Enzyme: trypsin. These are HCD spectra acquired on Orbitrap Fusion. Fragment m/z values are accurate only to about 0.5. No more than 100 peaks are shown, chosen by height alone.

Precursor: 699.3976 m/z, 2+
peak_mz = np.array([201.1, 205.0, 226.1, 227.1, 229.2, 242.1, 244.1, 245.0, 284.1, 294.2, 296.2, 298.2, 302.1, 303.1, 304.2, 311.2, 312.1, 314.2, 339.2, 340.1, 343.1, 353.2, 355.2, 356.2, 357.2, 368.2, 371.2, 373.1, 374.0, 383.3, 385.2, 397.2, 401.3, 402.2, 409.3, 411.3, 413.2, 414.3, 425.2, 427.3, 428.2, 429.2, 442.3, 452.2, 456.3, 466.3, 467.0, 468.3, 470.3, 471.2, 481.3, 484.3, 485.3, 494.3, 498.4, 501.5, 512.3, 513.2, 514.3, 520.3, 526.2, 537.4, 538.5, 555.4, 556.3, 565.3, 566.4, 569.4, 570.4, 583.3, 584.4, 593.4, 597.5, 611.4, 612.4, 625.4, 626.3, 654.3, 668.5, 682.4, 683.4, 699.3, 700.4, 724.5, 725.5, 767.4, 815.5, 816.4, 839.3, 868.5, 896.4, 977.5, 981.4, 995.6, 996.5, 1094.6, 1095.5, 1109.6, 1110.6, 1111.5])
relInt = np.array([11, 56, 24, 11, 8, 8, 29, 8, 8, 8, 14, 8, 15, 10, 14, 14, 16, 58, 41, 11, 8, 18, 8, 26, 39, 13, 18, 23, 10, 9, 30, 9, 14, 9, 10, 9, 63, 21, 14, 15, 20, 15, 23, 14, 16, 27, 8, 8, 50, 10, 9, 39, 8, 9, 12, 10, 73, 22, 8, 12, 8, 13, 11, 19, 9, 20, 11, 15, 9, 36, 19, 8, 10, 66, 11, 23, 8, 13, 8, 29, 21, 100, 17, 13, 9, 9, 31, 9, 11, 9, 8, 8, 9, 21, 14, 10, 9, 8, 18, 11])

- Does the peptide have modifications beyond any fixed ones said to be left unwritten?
  No, nothing to report.

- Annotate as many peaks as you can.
  205.0 y2; 304.2 y3; 815.5 y8; 244.1 b3; 357.2 b4; 470.3 b5; 583.3 b6; 995.6 b10; 1094.6 b11; 226.1 b3-H2O; 339.2 b4-H2O; 452.2 b5-H2O; 565.3 b6-H2O; 442.3 a5; 555.4 a6; 471.2 b5 isotope; 816.4 y8 isotope; 996.5 b10 isotope

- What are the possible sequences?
  #1 GVSLLLPTDVVVAD (confident)

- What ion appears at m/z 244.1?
  At m/z 244.1: b3, corresponding to the first 3 residues (GVS), charge 1+.

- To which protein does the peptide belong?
  Phosphoglycerate kinase 1, chloroplastic (PGK1, Q9LD57), residues 337 to 350.